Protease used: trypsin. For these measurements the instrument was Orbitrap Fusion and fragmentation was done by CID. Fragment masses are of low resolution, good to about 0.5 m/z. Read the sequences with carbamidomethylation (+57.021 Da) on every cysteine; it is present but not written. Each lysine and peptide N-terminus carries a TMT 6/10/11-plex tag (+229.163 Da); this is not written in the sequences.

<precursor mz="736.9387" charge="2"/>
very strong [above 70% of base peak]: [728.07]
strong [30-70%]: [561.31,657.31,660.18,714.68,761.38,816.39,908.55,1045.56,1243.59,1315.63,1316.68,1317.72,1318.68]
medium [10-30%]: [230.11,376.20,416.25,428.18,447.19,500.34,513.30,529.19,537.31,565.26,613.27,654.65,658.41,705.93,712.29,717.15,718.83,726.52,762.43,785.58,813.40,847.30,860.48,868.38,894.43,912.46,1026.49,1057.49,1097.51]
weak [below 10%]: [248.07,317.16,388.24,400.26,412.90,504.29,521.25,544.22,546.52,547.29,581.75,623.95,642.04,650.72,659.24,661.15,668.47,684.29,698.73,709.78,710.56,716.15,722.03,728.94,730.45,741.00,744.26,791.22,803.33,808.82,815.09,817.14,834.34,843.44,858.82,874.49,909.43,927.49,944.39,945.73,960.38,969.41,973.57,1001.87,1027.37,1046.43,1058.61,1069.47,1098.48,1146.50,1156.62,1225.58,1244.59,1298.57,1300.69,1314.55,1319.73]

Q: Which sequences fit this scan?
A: PTHFTVNAK, probability 99%

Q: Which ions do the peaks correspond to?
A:
376.20: y(1)
447.19: y(2)
561.31: y(3)
660.18: y(4)
761.38: y(5)
908.55: y(6)
1045.56: y(7)
1146.50: y(8)
428.18: b(2)
565.26: b(3)
712.29: b(4)
813.40: b(5)
912.46: b(6)
1026.49: b(7)
1097.51: b(8)
544.22: y(3)-NH3
547.29: b(3)-H2O
894.43: b(6)-H2O
400.26: a(2)
537.31: a(3)
684.29: a(4)
728.07: parent-H2O++
661.15: y(4) isotope
762.43: y(5) isotope
909.43: y(6) isotope
1027.37: b(7) isotope
1046.43: y(7) isotope
1098.48: b(8) isotope

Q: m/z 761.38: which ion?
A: mz=761.38; ion=y(5); description=the last 5 residues (TVNAK), charge 1+

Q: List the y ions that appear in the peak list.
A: y1, y2, y3, y4, y5, y6, y7 and y8.

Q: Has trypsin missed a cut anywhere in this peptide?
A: It has none.

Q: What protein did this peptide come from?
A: Filamin-A (FLNA, P21333), residues 892 to 900.